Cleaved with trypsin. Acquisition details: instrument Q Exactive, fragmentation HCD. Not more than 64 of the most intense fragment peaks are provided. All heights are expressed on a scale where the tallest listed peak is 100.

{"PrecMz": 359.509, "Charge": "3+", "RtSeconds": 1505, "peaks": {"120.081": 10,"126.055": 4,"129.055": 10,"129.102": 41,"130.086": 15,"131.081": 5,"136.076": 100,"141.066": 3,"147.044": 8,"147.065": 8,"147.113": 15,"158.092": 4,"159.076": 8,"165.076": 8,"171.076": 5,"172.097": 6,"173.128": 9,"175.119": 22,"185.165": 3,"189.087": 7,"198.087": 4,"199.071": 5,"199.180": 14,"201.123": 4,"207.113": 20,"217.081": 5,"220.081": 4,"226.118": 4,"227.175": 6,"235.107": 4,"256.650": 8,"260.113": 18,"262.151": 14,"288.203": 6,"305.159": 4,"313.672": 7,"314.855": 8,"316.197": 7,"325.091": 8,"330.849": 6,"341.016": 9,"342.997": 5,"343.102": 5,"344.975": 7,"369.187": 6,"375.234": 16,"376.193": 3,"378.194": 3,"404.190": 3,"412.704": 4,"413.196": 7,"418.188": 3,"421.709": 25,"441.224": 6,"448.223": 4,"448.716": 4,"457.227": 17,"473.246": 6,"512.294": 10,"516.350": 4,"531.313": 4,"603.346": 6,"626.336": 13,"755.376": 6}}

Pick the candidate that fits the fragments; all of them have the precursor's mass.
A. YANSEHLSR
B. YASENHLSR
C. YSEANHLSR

Answer: B

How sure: 99%
Peak identities: Y immonium = 136.076 | y7++ = 421.709 | y1+ = 175.119 | a2+ = 207.113 | y8++ = 457.227 | y3+ = 375.234 | y2+ = 262.151 | y5+ = 626.336 | y4+ = 512.294 | LS-CO internal = 173.128 | AS internal = 159.076 | y4++ = 256.650 | SE-CO internal = 189.087 | y5++ = 313.672 | y7-NH3++ = 413.196 | y6+ = 755.376 | y6-H2O++ = 369.187 | AS-CO internal = 131.081 | SE internal = 217.081 | SE-H2O internal = 199.071 | y5-NH3++ = 305.159 | y7-H2O++ = 412.704 | y8-H2O++ = 448.223 | y1-NH3+ = 158.092 | LS internal = 201.123 | b2+ = 235.107 | y8-NH3++ = 448.716 | AS-H2O internal = 141.066 | y6++ = 378.194